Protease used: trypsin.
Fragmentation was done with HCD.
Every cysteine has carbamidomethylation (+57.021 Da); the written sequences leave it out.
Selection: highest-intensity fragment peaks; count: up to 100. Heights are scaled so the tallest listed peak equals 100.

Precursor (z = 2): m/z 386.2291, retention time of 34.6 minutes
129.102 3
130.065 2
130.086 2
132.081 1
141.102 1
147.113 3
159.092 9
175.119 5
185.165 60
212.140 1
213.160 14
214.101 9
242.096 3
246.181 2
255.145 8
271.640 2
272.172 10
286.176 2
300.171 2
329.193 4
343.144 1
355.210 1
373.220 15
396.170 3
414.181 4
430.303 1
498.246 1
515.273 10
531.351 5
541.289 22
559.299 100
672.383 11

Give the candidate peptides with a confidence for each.
VLWTPR
Probability correct: 0.99
Alternatives: n/a

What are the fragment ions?
159.092 [Imm-W] | 175.119 [y1+] | 185.165 [a2+] | 213.160 [b2+] | 255.145 [y2-NH3+] | 271.640 [y4-NH3++] | 272.172 [y2+] | 300.171 [int(LW)] | 355.210 [y3-H2O+] | 373.220 [y3+] | 541.289 [y4-H2O+] | 559.299 [y4+] | 672.383 [y5+]

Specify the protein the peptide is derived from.
Galactose mutarotase (GALM, Q96C23), residues 116 to 121.

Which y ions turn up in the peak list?
y1, y2, y3, y4 and y5.

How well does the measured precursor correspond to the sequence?
Since the calculated m/z is 386.2292, the error works out to -0.3 ppm.